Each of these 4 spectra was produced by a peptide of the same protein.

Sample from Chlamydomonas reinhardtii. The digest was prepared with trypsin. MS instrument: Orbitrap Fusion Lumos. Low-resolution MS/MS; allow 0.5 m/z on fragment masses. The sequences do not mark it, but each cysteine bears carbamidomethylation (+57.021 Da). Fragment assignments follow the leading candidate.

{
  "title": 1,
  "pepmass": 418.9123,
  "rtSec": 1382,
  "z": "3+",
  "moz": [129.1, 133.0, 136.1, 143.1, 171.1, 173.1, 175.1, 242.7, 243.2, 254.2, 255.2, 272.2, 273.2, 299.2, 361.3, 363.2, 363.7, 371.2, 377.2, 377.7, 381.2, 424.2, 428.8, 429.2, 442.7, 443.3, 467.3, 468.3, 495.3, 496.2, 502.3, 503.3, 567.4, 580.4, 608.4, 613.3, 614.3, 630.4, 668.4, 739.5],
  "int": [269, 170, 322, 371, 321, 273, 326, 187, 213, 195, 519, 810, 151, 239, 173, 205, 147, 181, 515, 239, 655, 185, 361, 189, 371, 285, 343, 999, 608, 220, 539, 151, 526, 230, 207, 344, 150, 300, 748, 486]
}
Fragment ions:
175.1 y1
272.2 y2
371.2 y3
502.3 y4
630.4 y5
377.2 b7(2+)
442.7 b8(2+)
254.2 y2-H2O
424.2 b4-NH3
129.1 a1
503.3 y4 iso1
First choice: RRAGAIQMVPR (confidence 0.99)

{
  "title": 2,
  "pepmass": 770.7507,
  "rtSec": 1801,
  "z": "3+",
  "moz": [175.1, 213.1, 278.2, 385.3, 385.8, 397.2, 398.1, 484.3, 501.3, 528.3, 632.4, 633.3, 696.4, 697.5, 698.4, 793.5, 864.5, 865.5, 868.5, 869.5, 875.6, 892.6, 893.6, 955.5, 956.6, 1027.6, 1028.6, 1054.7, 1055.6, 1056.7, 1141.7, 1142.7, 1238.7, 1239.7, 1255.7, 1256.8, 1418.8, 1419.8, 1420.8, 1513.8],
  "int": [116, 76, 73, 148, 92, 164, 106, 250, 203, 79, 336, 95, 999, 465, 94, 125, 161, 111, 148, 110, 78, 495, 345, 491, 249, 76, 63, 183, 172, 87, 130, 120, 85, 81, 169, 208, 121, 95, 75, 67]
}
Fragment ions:
175.1 y1
501.3 y4
632.4 y5
385.3 y6(2+)
868.5 y7
955.5 y8
1054.7 y9
1141.7 y10
1255.7 y11
1418.8 y12
484.3 b4
696.4 b6
793.5 b7
397.2 b7(2+)
892.6 b8
1256.8 b11
875.6 b8-NH3
864.5 a8
1513.8 a14
1238.7 b11-H2O or y11-NH3
633.3 y5 iso1
697.5 b6 iso1
893.6 b8 iso1
956.6 y8 iso1
1419.8 y12 iso1
First choice: RTLLPDPVYNSVSVHMLVNR (confidence 0.99)

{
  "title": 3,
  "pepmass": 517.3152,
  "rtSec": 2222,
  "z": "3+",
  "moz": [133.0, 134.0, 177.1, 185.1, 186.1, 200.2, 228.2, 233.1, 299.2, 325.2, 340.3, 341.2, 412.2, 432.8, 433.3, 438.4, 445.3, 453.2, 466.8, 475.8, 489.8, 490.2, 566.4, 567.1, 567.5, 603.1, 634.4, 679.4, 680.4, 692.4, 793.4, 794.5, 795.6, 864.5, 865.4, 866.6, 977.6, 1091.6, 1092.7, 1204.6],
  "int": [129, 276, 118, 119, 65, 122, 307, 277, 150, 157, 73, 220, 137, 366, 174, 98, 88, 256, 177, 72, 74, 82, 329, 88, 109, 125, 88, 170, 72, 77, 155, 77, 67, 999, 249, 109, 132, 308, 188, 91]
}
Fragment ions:
134.0 y1
233.1 y2
453.2 b4
566.4 b5
679.4 b6
340.3 b6(2+)
793.4 b7
864.5 b8
432.8 b8(2+)
977.6 b9
1091.6 b10
1204.6 b11
603.1 b11(2+)
680.4 b6 iso1
794.5 b7 iso1
865.4 b8 iso1
1092.7 b10 iso1
First choice: KPQVIINAINLLVD (confidence 0.99)

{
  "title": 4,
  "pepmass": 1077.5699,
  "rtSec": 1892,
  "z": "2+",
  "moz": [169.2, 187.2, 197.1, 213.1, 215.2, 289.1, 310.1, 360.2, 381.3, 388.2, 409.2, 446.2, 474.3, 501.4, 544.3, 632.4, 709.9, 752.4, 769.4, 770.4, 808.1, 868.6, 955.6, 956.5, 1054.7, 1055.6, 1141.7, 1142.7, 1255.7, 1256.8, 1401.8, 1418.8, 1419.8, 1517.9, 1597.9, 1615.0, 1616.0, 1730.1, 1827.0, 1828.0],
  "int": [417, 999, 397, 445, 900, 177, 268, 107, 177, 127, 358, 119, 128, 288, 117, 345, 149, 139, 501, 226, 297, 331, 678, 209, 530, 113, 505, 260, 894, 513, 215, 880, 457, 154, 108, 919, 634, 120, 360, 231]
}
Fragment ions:
289.1 y2
388.2 y3
501.4 y4
632.4 y5
769.4 y6
868.6 y7
955.6 y8
1054.7 y9
1141.7 y10
1255.7 y11
1418.8 y12
709.9 y12(2+)
1517.9 y13
1615.0 y14
808.1 y14(2+)
1730.1 y15
1827.0 y16
215.2 b2
752.4 y6-NH3
1401.8 y12-NH3
1597.9 y14-NH3
197.1 b2-H2O
310.1 b3-H2O
187.2 a2
770.4 y6 iso1
956.5 y8 iso1
1055.6 y9 iso1
1142.7 y10 iso1
1256.8 y11 iso1
1419.8 y12 iso1
1616.0 y14 iso1
1828.0 y16 iso1
First choice: TLLPDPVYNSVSVHMLVNR (confidence 0.99)

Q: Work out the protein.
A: Small ribosomal subunit protein uS7c (rps7, P48267).

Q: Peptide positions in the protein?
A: RTLLPDPVYNSVSVHMLVNR (10-29), TLLPDPVYNSVSVHMLVNR (11-29), RRAGAIQMVPR (79-89), KPQVIINAINLLVD (155-168).

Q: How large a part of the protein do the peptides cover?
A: 45 of 168 amino acid residues (27%).